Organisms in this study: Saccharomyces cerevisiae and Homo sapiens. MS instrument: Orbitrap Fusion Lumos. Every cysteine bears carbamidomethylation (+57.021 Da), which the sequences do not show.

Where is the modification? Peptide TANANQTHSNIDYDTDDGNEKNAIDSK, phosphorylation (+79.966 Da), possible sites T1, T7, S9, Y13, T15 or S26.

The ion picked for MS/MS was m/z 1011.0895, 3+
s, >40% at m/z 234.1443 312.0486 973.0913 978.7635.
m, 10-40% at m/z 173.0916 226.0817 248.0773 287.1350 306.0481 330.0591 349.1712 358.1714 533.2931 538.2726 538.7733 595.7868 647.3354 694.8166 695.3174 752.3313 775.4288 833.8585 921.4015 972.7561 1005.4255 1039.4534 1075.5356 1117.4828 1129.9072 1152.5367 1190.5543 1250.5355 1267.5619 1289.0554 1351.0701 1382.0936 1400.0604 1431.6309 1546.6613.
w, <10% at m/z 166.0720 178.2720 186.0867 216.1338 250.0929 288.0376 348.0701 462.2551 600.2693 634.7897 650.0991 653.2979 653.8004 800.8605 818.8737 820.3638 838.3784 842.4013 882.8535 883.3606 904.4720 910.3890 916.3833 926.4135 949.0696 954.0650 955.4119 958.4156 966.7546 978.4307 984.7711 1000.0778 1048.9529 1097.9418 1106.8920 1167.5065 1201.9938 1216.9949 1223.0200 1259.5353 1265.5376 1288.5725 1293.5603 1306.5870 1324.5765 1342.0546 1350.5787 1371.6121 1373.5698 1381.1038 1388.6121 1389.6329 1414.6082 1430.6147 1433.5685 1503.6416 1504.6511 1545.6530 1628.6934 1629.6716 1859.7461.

The modification is on T15: TANANQTHSNIDYDT[+79.9663]DDGNEKNAIDSK. The site that agrees with b13 at 1430.6147 and b14 at 1545.6530 is T15 and not Y13. Putting the modification on T15 matches b10 at 1039.4534, b11 at 1152.5367 and b12 at 1267.5619; putting it on S9 does not. Compatible with b10 at 1039.4534, b11 at 1152.5367 and b12 at 1267.5619: T15. Not compatible: T7.

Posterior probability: 99%
Fragment assignments:
173.09 b2
186.09 int. AN
216.13 y2-H2O
234.14 y2
287.14 b3
349.17 y3
358.17 b4
462.26 y4
533.29 y5
538.27 y10(2+)
538.77 y10(2+) 13C
595.79 y11(2+)
600.27 b6
647.34 y6
653.30 y12(2+)
653.80 y12(2+) 13C
694.82 y13-H3PO4(2+)
695.32 y13-H3PO4(2+) 13C
752.33 y14-H3PO4(2+)
775.43 y7
820.36 b8-H2O
833.86 y15-H3PO4(2+)
838.38 b8
882.85 y15(2+)
883.36 y15(2+) 13C
904.47 y8
978.43 precursor-H3PO4(3+)
1039.45 b10
1075.54 y10
1152.54 b11
1167.51 y21-H3PO4(2+)
1190.55 y11
1250.54 b12-NH3
1267.56 b12
1288.57 y12-NH3
1342.05 b24(2+)
1350.58 b25-H3PO4(2+)
1351.07 b25-H3PO4(2+) 13C
1381.10 y25-H3PO4(2+)
1430.61 b13
1431.63 b13 13C
1503.64 y14-H3PO4
1504.65 y14-H3PO4 13C
1545.65 b14
1546.66 b14 13C
1628.69 b15-H3PO4
1629.67 b15-H3PO4 13C